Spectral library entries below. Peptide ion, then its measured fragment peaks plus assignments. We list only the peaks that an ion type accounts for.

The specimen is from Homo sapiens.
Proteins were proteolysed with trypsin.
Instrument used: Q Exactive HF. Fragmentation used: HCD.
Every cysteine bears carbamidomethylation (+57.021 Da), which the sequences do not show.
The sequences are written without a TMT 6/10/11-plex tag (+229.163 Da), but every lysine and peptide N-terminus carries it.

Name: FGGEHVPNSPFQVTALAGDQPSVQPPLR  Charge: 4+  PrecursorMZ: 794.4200
pk 110.072 17 [immonium H]
pk 120.081 8 [immonium F]
pk 167.082 9 [internal SP-H2O]
pk 175.119 15 [y1]
pk 185.092 10 [internal SP]
pk 212.103 9 [internal PN]
pk 230.170 10 [cleaved tag]
pk 244.093 10 [internal DQ]
pk 281.124 10 [internal PNS-H2O]
pk 299.135 21 [internal PNS]
pk 368.229 9 [y3-NH3]
pk 373.187 22 [internal PFQ]
pk 379.195 26 [b5++]
pk 428.730 12 [b6++]
pk 465.282 31 [y4-NH3]
pk 482.309 64 [y4]
pk 568.788 30 [b9-H2O++]
pk 577.794 34 [b9++]
pk 610.367 14 [y5]
pk 620.325 32 [b4]
pk 671.315 13 [internal PNSPFQ]
pk 699.854 28 [b11++]
pk 729.389 15 [a5]
pk 757.383 73 [b5]
pk 763.883 44 [b12++]
pk 796.468 16 [y7]
pk 813.417 8 [b13++]
pk 828.457 21 [a6]
pk 854.936 18 [b14-H2O++]
pk 856.452 100 [b6]
pk 893.520 89 [y8]
pk 1004.553 15 [y9-NH3]
pk 1021.579 18 [y9]
pk 1193.627 19 [y11]
pk 1264.665 9 [y12]
Conf.: 0.99

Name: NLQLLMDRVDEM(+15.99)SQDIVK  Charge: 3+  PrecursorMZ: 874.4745
pk 230.170 100 [cleaved tag]
pk 316.218 9 [a1]
pk 344.213 31 [b1]
pk 376.276 66 [y1]
pk 429.303 10 [a2]
pk 457.297 17 [b2]
pk 475.345 22 [y2]
pk 585.356 34 [b3]
pk 588.429 33 [y3]
pk 607.349 9 [b8++]
pk 698.440 25 [b4]
pk 703.456 13 [y4]
pk 714.398 32 [b10++]
pk 811.525 21 [b5]
pk 831.515 11 [y5]
pk 853.140 33 [p-CH4SO+++]
pk 918.546 9 [y6]
pk 1001.586 8 [y7-CH4SO]
pk 1057.592 15 [b7]
Conf.: 0.99

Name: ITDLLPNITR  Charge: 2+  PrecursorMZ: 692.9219
pk 158.093 5 [y1-NH3]
pk 175.119 20 [y1]
pk 230.170 100 [cleaved tag]
pk 259.140 5 [y2-NH3]
pk 315.259 13 [a1]
pk 325.187 9 [internal LPN]
pk 343.254 13 [b1]
pk 559.330 38 [b3]
pk 583.321 10 [y5-NH3]
pk 600.347 10 [y5]
pk 672.413 29 [b4]
pk 785.497 22 [b5]
pk 826.515 29 [y7]
pk 996.592 5 [b7]
pk 1042.590 11 [y9]
Conf.: 0.99

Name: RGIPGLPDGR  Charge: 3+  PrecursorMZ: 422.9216
pk 112.087 7 [immonium R-NH3]
pk 155.082 15 [internal PG]
pk 158.092 14 [y1-NH3]
pk 175.119 16 [y1]
pk 193.639 7 [b1++]
pk 213.087 15 [internal PD]
pk 215.114 11 [y2-NH3]
pk 222.150 13 [b2++]
pk 222.614 7 [y4++]
pk 230.170 35 [cleaved tag]
pk 232.140 100 [y2]
pk 347.167 11 [y3]
pk 355.729 20 [b5++]
pk 412.271 7 [b6++]
pk 426.266 14 [b2-NH3]
pk 427.194 8 [y4-NH3]
pk 443.293 8 [b2]
pk 444.220 22 [y4]
pk 528.382 12 [a3]
pk 539.350 28 [b3-NH3]
pk 614.326 9 [y6]
pk 682.456 7 [a5]
pk 693.424 16 [b5-NH3]
pk 710.451 21 [b5]
pk 711.378 10 [y7]
Conf.: 0.99

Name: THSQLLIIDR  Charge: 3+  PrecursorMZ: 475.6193
pk 110.072 48 [immonium H]
pk 158.092 16 [y1-NH3]
pk 175.119 100 [y1]
pk 199.180 35 [internal LL-CO]
pk 216.098 14 [internal SQ]
pk 227.175 30 [internal LL]
pk 230.170 27 [cleaved tag]
pk 234.642 30 [b2++]
pk 269.153 22 [b3-H2O++]
pk 273.119 28 [y2-NH3]
pk 278.158 22 [b3++]
pk 290.146 9 [y2]
pk 303.223 13 [a1]
pk 331.218 42 [b1]
pk 333.182 47 [b4-H2O++]
pk 342.187 37 [b4++]
pk 386.203 16 [y3-NH3]
pk 403.230 31 [y3]
pk 440.282 18 [a2]
pk 468.277 46 [b2]
pk 516.314 56 [y4]
pk 527.314 10 [a3]
pk 537.298 31 [b3-H2O]
pk 555.309 28 [b3]
pk 629.398 47 [y5]
pk 683.367 19 [b4]
pk 742.482 21 [y6]
Conf.: 0.99

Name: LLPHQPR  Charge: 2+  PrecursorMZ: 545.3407
pk 110.072 27 [immonium H]
pk 158.093 11 [y1-NH3]
pk 175.119 18 [y1]
pk 207.124 10 [internal PH-CO]
pk 230.170 100 [cleaved tag]
pk 235.119 63 [internal PH]
pk 255.145 24 [y2-NH3]
pk 266.125 15 [internal HQ]
pk 272.172 29 [y2]
pk 315.259 32 [a1]
pk 343.254 69 [b1]
pk 345.729 7 [b4++]
pk 363.177 35 [internal PHQ]
pk 383.204 7 [y3-NH3]
pk 409.758 6 [b5++]
pk 428.344 10 [a2]
pk 456.338 88 [b2]
pk 553.391 12 [b3]
pk 617.316 10 [y5-NH3]
pk 634.342 46 [y5]
pk 662.455 12 [a4]
pk 690.450 21 [b4]
pk 747.426 21 [y6]
Conf.: 0.99